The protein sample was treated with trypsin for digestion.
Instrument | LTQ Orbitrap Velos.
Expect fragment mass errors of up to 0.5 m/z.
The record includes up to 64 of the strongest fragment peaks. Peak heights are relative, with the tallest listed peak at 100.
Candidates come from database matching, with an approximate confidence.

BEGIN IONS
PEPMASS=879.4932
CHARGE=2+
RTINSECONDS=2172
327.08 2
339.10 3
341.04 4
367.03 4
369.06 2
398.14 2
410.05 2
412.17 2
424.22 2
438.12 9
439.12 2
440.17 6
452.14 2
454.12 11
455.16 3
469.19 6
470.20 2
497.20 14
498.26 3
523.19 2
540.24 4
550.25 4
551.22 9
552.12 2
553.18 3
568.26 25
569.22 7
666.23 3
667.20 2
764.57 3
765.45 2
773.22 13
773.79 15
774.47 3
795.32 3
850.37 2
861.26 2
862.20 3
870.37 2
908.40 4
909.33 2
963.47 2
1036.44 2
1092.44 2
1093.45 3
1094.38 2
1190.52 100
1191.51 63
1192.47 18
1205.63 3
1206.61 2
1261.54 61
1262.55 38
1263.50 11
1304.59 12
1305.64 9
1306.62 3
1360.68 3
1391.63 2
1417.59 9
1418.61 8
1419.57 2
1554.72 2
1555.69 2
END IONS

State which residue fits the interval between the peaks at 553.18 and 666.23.
That is a gap of 113.05, so it matches leucine or isoleucine (L/I) (residue mass 113.08).

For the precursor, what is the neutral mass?
Subtract 1.00728 from the m/z and multiply the result by 2: 1756.972 Da.

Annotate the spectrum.
* 1190.52 = y11
* 1191.51 = y11 13C
* 1261.54 = y12
* 1262.55 = y12 13C
* 568.26 = b6
* 773.79 = y15^2
* 497.20 = b5
* 1304.59 = b13
* 454.12 = y4
* 1417.59 = y14
* 1305.64 = b13 13C
* 551.22 = b6-NH3
* 1418.61 = y14 13C
* 569.22 = b6 13C
* 469.19 = a5
* 908.40 = y8
* 550.25 = b6-H2O
* 540.24 = a6
* 341.04 = b3
* 367.03 = y3
* 1093.45 = y10
* 553.18 = y5
* 498.26 = b5 13C
* 666.23 = y6
* 455.16 = y4 13C
* 795.32 = y7
* 1360.68 = y13
* 1205.63 = b12
* 870.37 = precursor-H2O^2
* 1092.44 = b11
* 1391.63 = b14
* 1094.38 = y10 13C
* 1554.72 = b15
* 909.33 = y8 13C
* 963.47 = b10
* 398.14 = b4
* 1206.61 = b12 13C
* 1555.69 = b15 13C
* 552.12 = b6-NH3 13C
* 850.37 = b9

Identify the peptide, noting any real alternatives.
VLQGVAPGQLELVSYGK
Assignment confidence: 99%

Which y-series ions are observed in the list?
y3, y4, y5, y6, y7, y8, y10, y11, y12, y13, y14 and y15.

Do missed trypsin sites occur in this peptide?
There are none.